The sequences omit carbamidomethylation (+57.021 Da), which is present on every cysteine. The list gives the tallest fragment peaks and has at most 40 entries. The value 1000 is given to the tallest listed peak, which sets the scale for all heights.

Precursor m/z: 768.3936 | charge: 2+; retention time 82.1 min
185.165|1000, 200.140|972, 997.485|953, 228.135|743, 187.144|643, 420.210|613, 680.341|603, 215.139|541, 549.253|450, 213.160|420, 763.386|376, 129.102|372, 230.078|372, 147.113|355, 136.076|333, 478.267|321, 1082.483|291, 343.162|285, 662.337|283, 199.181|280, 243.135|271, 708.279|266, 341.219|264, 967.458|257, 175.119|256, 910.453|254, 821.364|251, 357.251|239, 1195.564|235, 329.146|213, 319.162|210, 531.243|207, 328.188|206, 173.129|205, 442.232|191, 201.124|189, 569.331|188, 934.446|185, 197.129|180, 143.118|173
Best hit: NIIIDATN(+0.98)SSSMLR (confidence 85%)
Modified residues: deamidation on N8; Elemental formula: C63H110N18O24S; Precursor error: +4.3 ppm; Share of listed intensity explained: 28%; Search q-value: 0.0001; Protein: DNA polymerase III, beta subunit (dnaN, D5RAM5); Position in protein: 331-344; Taxon: Fusobacterium nucleatum; Residues the ladder does not order: N1-I2, A6-N8, S9-L13
Peak annotations: 175.119 = y1 | 200.140 = a2 | 228.135 = b2 | 341.219 = b3 | 569.331 = b5 | 662.337 = y6-H2O | 680.341 = y6 | 967.458 = y9 | 1082.483 = y10 | 1195.564 = y11

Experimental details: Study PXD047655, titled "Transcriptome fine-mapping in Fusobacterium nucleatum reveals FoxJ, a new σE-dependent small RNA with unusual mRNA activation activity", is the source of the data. Taxon: Fusobacterium nucleatum subsp. nucleatum ATCC 23726. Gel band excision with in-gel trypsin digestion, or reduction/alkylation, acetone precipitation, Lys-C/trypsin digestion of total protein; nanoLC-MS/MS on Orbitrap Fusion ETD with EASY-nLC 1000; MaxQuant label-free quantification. The sample: strain: ATCC 23726; material: cells; genome: NZ_CP028109.1. Proteins were digested with trypsin. Spectra from Orbitrap Fusion, fragmentation method HCD.